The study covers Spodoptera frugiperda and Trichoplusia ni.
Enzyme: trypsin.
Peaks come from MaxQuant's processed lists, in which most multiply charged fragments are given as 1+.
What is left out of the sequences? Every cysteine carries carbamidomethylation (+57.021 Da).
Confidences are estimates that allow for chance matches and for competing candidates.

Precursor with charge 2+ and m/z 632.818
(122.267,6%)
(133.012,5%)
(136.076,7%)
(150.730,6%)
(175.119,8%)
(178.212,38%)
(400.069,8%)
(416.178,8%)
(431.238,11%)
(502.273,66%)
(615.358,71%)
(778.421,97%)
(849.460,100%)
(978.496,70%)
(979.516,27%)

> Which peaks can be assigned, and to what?
Imm-Y	136.08
y1	175.12
b4	416.18
y3	431.24
y4	502.27
y5	615.36
y6	778.42
y7	849.46
y8	978.50

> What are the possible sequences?
ASQEAYLAQQR (0.99)

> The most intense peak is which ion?
m/z 849.460 is assigned as y7, that is, the last 7 residues (AYLAQQR), charge 1+.

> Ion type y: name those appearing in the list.
y1, y3, y4, y5, y6, y7 and y8.